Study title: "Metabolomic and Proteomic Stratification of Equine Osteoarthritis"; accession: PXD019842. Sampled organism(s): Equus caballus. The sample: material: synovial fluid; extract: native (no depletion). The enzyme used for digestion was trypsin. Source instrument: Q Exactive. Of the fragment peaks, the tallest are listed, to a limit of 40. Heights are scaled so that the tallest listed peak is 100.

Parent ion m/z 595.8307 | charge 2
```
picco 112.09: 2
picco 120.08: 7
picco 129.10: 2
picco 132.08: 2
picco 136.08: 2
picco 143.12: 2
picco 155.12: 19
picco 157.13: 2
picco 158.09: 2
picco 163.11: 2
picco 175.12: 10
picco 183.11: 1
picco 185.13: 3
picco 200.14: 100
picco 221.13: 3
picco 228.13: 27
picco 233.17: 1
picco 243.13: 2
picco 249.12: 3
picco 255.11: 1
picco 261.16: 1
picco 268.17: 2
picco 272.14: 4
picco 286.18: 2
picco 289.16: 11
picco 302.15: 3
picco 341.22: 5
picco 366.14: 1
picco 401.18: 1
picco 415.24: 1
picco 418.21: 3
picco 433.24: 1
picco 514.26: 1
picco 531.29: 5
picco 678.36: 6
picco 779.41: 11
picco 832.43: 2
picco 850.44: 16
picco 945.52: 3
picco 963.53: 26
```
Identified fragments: 175.12 [y1 +R] | 289.16 [y2 +N] | 418.21 [y3 +E] | 531.29 [y4 +L] | 678.36 [y5 +F] | 779.41 [y6 +T] | 850.44 [y7 +A] | 963.53 [y8 +L] | 228.13 [b2 +(+57.02)-GI] | 341.22 [b3 +L] | 158.09 [y1-NH3] | 272.14 [y2-NH3] | 401.18 [y3-NH3] | 514.26 [y4-NH3] | 832.43 [y7-H2O] | 945.52 [y8-H2O] | 200.14 [a2] | 157.13 [internal-LA-CO] | 185.13 [internal-LA] | 221.13 [internal-TF-CO] | 233.17 [internal-FL-CO] | 243.13 [internal-LE] | 249.12 [internal-TF] | 261.16 [internal-FL] | 268.17 [internal-LAT-H2O] | 286.18 [internal-LAT] | 433.24 [internal-LATF] | 112.09 [imm R-NH3] | 120.08 [imm F]
Call: (+57.02)-GILATFLENR (70%)